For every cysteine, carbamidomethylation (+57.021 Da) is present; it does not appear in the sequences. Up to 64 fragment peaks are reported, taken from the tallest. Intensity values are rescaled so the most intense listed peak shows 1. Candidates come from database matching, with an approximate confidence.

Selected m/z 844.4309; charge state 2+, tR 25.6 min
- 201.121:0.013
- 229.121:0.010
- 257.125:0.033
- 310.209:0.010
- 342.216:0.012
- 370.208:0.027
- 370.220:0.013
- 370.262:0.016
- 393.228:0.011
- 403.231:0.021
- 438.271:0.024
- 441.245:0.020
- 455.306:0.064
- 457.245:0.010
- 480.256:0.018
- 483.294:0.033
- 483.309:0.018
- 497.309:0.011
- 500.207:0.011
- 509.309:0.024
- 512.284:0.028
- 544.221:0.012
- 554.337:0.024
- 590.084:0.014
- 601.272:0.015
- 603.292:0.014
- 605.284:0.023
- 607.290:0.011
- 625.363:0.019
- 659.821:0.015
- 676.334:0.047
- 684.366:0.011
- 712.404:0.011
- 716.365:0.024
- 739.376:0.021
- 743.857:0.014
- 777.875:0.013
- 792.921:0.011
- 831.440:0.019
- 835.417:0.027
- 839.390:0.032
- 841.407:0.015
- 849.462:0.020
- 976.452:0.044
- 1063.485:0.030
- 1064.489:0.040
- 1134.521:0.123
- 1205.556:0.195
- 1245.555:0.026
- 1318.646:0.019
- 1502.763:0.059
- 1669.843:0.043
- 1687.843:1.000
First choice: GQALLAASHYASDEVR (0.99)
Chemical formula: C72H114N22O25 | Precursor error: +8.7 ppm | Cleavages seen: 11 of 15 | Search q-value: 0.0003 | Species: Mus musculus | Precursor neutral mass: 1686.847 Da | Termini: one end was not made by the enzyme | Order not shown by the fragments: G1-Q2, S12-D13, E14-R16
Matched peaks:
b3 257.125
a4 342.216
b4 370.208
y3 403.231
b5 483.294
b6 554.337
y11 2+ 603.292
y5 605.284
b7 625.363
y12 2+ 659.821
y6 676.334
b8 712.404
y13 2+ 716.365
b9-H2O 831.440
parent-H2O 2+ 835.417
y7 839.390
b9 849.462
y8 976.452
y9 1063.485
y10 1134.521
y11 1205.556
y12 1318.646
y14 1502.763
parent 1687.843

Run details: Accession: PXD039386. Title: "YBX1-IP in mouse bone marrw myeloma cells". Material from Mus musculus was analysed. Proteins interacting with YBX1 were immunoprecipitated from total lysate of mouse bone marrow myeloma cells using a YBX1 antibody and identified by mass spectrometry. Cell lysis, YBX1 immunoprecipitation, SDS-PAGE, in-gel reduction (DTT), alkylation (iodoacetamide) and trypsin digestion, peptide extraction with acetonitrile/formic acid; LC-MS/MS on Q Exactive HF. The sample: material: bone marrow myeloma cells; treatment: immunoprecipitation with anti-YBX1 antibody; extract: YBX1 immunoprecipitate, in-gel trypsin digest. The peptides come from proteins digested with trypsin. Acquisition: CID on Q Exactive HF.